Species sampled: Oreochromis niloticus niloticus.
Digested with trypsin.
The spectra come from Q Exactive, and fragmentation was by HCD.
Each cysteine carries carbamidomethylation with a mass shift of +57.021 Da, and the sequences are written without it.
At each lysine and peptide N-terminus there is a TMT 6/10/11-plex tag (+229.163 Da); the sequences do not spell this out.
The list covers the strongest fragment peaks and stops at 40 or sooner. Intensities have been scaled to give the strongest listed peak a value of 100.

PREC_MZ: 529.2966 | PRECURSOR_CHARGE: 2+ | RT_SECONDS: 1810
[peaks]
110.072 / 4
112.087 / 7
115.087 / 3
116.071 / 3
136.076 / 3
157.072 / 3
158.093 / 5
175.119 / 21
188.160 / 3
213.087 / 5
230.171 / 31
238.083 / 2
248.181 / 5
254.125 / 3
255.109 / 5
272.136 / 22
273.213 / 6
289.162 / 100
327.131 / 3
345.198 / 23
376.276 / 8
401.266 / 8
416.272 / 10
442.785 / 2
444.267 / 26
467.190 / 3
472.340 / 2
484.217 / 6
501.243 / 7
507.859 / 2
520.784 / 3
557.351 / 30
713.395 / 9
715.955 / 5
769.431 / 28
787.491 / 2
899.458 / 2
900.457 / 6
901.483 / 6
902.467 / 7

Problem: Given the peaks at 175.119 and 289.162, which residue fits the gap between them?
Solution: Delta = 114.043; match: asparagine (N) (residue mass 114.043).

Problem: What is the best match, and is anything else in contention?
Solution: DVLPDNR
ID confidence: 95%

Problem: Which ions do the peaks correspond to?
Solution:
y2 289.162
tag ion 230.171
b3 557.351
b5 769.431
b2 444.267
b1 345.198
y2-NH3 272.136
y1 175.119
a2 416.272
y6 713.395
y4 501.243
immonium R-NH3 112.087
y4-NH3 484.217
int(PD) 213.087
y1-NH3 158.093
p-NH3++ 520.784
int(PDN) 327.131

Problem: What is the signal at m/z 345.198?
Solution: The ion b1 accounts for m/z 345.198: the first residue (D), charge 1+.

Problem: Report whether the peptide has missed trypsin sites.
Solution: No missed cleavages.

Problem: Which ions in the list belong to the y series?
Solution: y1, y2, y4 and y6.

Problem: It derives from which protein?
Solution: Tripeptidyl-peptidase 2 (TPP2, A0A669EWT9), residues 812 to 818.